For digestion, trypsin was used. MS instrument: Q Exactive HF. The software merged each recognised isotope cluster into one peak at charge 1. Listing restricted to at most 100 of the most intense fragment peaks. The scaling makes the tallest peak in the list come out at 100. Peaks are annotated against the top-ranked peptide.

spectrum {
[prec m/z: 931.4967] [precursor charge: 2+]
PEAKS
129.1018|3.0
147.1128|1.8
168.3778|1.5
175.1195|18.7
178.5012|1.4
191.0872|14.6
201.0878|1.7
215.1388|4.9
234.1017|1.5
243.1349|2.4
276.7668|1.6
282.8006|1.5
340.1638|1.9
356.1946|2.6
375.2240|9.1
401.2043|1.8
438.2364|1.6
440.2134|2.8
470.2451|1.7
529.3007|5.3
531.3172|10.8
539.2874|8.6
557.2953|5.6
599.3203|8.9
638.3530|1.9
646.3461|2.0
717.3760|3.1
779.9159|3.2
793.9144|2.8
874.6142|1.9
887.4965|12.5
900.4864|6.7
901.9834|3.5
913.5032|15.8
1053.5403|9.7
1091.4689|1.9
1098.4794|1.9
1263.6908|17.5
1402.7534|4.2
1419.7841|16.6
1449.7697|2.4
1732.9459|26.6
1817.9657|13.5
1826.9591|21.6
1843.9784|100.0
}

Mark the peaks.
175.1195 y1 +R
470.2451 y4 +GHT
1053.5403 y11
1263.6908 y13 +PL
1419.7841 y14 +R
1732.9459 y17 +LAE
243.1349 b2 +EL
599.3203 b5 +AER
1449.7697 b15
793.9144 b16²⁺ +H
1402.7534 y14-NH3
215.1388 a2

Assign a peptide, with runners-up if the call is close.
ELAERPLPAGSTGIGHTR (99%)